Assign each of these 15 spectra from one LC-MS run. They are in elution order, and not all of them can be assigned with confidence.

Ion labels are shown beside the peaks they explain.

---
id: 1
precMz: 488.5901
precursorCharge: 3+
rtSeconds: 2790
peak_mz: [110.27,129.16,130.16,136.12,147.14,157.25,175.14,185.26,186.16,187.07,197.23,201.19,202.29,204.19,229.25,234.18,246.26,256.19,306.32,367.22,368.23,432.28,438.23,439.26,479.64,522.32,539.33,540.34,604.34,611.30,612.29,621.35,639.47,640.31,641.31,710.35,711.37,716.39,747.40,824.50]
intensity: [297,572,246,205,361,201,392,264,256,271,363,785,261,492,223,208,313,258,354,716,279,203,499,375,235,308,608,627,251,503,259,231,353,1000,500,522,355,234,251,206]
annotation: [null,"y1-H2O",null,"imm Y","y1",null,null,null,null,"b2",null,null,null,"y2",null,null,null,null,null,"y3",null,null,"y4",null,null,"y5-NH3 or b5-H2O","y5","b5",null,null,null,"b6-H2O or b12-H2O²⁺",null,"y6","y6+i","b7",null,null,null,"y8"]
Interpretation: VSHDTVALTTAYGK as its M+1 isotope (confidence 99%)

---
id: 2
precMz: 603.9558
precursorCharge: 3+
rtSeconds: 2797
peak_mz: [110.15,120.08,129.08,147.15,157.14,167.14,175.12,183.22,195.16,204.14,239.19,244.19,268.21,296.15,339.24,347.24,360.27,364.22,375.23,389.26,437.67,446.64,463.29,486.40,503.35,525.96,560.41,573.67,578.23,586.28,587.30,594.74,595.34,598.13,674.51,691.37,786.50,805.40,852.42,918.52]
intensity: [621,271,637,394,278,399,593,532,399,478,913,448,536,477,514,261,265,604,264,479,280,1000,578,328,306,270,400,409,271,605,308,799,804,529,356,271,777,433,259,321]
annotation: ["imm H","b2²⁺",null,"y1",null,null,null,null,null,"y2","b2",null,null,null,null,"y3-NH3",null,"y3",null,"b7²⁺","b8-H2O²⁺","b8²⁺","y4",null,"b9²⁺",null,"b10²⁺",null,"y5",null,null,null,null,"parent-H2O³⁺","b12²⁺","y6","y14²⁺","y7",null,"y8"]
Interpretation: THSTVGH(+57.02)DLNLDVC(+57.02)GK (confidence 60%); something unlisted (confidence 40%)

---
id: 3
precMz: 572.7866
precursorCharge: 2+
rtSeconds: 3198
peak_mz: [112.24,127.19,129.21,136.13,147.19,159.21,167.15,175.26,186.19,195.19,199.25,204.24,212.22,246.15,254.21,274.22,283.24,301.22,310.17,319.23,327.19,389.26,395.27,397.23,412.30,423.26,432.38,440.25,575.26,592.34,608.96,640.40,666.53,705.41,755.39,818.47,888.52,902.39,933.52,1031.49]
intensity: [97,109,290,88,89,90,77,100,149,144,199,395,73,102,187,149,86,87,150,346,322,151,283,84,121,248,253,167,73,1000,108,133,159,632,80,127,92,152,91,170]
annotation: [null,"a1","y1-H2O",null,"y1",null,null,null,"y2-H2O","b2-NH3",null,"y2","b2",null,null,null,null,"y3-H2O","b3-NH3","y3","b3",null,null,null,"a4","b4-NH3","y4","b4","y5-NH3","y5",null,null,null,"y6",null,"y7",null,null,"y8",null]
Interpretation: (+26.02)-QGDLIC(+57.02)LDGK (confidence 85%); something unlisted (confidence 15%)

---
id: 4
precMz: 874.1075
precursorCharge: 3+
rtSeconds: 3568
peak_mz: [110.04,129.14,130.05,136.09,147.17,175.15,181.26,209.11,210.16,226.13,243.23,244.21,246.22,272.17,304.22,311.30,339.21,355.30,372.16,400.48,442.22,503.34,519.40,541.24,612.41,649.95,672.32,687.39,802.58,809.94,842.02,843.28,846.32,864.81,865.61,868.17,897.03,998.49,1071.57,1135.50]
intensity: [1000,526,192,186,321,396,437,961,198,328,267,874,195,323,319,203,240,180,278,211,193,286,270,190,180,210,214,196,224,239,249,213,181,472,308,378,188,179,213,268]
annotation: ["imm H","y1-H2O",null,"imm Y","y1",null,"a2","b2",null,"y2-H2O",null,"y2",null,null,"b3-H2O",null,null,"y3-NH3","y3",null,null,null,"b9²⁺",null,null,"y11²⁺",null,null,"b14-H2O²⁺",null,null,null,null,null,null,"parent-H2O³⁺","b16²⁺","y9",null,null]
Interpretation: HALSEFSHQVNAHYGNLINDKPK as its M+1 isotope (confidence 90%)

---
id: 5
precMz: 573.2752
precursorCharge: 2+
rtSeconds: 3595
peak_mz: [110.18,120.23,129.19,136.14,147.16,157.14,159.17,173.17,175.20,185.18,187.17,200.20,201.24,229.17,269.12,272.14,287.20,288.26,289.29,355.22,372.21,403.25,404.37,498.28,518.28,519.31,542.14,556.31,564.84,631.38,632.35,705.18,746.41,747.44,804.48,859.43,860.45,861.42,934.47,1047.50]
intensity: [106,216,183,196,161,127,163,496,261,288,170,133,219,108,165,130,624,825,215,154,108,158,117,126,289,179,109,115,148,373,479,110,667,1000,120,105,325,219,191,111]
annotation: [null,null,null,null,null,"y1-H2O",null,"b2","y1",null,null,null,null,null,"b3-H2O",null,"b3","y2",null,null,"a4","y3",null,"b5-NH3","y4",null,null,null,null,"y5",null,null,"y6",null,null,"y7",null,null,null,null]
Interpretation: N(+0.98)GNIDLDDLR (confidence 98%)

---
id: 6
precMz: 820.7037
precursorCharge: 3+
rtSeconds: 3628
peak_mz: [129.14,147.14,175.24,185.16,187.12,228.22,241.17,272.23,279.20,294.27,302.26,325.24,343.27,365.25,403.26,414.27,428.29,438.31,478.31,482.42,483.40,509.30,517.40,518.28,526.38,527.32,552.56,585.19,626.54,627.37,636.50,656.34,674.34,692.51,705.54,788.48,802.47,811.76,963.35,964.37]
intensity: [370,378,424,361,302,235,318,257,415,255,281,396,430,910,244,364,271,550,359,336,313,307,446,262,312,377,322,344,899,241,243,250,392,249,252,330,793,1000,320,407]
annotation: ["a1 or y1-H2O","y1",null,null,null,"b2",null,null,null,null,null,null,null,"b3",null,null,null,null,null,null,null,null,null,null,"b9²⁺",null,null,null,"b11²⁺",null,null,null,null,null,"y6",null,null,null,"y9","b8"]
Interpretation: RAHFSYSDSAEMLSGNSDLNEK as its M+2 isotope (confidence 85%); something unlisted (confidence 15%)

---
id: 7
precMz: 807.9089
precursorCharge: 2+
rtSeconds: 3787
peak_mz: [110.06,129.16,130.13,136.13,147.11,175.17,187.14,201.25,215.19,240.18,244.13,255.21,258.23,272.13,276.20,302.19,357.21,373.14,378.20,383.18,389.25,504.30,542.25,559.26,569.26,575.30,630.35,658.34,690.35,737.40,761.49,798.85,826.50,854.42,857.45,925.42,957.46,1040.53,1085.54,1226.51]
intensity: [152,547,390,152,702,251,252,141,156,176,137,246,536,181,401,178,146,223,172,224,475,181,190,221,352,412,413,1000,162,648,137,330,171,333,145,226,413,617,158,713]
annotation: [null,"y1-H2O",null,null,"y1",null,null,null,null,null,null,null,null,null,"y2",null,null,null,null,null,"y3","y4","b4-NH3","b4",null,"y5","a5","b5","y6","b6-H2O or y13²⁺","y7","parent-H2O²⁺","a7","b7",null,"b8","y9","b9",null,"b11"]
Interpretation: (+26.02)-DRFNVPVADADLEK (confidence 40%); something unlisted (confidence 60%)

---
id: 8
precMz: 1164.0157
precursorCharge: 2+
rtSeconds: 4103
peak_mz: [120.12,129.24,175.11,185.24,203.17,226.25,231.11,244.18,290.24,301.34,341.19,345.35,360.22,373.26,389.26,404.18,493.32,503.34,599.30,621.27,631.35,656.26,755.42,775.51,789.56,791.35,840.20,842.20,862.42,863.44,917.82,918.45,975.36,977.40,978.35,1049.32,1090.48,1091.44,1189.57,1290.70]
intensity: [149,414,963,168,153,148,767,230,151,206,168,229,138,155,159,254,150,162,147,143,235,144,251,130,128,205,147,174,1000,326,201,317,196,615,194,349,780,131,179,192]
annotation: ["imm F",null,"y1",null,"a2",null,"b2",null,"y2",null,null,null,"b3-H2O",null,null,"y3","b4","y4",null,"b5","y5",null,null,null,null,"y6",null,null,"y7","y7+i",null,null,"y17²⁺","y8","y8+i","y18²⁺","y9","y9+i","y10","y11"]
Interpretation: TEFDKDN(-17.03)GFTVLDAC(+57.02)QVNDR (confidence 70%); something unlisted (confidence 30%)

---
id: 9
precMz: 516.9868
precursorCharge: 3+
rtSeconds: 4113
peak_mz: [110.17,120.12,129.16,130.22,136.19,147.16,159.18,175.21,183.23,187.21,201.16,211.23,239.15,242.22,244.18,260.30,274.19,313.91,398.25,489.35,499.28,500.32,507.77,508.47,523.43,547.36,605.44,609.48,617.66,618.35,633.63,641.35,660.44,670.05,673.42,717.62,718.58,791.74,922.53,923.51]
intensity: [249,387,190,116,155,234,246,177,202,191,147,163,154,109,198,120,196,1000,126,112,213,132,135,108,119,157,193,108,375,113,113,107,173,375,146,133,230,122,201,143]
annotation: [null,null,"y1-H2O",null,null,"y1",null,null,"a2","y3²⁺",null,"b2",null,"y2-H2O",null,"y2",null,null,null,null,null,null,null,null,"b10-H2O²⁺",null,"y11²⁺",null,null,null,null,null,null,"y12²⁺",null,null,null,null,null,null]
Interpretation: (+26.02)-IAEVRPQVSGIILK (confidence 35%); something unlisted (confidence 65%)

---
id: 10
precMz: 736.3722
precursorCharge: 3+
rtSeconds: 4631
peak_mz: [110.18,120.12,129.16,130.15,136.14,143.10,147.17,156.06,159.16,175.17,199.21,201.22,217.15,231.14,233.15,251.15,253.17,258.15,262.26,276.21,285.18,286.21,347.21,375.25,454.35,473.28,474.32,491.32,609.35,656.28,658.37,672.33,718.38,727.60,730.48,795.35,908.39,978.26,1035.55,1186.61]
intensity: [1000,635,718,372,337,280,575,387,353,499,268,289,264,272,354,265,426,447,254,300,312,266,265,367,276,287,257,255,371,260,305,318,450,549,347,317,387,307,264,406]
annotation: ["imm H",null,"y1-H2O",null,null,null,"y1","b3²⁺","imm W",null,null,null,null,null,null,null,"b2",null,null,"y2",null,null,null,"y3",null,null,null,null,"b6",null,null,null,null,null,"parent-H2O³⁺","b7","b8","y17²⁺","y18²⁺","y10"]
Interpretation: HN(+0.98)GDALWLIPNRDELSVEK (confidence 98%)

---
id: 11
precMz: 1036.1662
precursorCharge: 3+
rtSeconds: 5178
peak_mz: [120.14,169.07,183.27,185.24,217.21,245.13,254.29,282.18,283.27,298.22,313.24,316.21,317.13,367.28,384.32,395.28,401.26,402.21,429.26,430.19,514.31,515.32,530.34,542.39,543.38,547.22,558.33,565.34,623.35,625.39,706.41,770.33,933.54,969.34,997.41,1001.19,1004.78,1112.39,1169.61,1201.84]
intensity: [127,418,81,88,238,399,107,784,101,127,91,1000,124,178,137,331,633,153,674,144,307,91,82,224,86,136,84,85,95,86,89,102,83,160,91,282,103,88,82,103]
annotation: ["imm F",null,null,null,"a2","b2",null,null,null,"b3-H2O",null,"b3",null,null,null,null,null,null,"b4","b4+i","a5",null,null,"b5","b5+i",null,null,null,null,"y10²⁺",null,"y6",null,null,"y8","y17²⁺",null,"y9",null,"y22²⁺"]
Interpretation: FPAIIYGGSEAPIAIELDHDQVM(+31.99)NM(+15.99)QAK (confidence 40%); something unlisted (confidence 60%)

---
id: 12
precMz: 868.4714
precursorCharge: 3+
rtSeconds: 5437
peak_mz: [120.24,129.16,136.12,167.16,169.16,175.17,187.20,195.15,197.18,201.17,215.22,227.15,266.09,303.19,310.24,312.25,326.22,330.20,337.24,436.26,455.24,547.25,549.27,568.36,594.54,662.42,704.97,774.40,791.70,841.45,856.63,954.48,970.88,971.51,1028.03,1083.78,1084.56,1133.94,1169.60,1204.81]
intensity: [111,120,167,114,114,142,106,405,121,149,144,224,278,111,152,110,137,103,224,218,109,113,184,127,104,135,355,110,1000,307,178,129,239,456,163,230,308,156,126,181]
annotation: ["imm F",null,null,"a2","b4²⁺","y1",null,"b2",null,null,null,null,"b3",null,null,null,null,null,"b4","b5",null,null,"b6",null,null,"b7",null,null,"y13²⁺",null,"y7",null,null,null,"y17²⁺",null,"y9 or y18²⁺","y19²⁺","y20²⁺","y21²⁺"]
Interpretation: GHAAVLLPFDPERDEVVLVEQIR as its M+1 isotope (confidence 90%)

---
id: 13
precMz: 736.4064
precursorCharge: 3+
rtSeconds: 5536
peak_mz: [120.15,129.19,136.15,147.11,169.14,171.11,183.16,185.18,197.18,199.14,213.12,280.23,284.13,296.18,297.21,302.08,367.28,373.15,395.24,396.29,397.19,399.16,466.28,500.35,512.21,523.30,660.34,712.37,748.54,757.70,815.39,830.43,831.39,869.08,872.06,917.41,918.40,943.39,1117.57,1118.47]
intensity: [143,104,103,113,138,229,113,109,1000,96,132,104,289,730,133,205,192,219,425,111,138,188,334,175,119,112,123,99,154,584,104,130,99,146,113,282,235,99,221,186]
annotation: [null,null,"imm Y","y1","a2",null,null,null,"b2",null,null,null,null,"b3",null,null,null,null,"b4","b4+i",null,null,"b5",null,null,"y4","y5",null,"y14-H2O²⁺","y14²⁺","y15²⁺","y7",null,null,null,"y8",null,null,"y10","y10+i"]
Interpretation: (+26.02)-LGVVALDPDALSISGLHNYVK (confidence 90%)

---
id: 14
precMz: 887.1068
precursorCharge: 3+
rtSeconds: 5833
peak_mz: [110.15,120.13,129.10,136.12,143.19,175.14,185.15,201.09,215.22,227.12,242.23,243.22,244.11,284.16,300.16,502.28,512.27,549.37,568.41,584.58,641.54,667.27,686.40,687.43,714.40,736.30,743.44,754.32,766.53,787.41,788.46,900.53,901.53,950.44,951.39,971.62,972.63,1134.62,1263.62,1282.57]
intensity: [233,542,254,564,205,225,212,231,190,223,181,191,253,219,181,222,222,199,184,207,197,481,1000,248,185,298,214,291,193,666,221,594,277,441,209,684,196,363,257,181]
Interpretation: unassigned

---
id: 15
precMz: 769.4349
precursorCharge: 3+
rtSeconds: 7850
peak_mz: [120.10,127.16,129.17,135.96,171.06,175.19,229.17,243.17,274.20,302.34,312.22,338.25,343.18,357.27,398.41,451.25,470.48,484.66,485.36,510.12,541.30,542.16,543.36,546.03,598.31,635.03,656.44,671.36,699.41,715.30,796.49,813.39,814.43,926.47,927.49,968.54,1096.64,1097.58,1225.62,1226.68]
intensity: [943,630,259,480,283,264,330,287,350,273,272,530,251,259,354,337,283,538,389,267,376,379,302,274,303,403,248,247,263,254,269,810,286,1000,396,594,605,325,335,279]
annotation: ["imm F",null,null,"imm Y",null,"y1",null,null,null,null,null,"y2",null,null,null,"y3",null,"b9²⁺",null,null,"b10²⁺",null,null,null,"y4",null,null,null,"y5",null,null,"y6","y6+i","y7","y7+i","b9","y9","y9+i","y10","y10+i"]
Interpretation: PFK(+57.02)PLVTAGIEGLLNTFLYR (confidence 55%); (+57.02)-PFKPLVTAGIEGLLNTFLYR (confidence 15%); something unlisted (confidence 30%)
The peaks do not settle the modification site.

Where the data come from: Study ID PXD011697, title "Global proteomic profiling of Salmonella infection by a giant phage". Material from Salmonella phage SPN3US was analysed. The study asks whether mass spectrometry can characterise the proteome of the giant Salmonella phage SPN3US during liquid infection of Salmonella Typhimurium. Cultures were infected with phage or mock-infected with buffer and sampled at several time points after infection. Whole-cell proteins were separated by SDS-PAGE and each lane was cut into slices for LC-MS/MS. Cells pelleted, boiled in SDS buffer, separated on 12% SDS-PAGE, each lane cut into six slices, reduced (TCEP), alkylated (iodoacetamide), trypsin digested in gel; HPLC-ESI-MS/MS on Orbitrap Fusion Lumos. Digestion protease: trypsin. Tandem mass spectra were obtained on Orbitrap Fusion Lumos. Expect fragment mass errors of up to 0.5 m/z.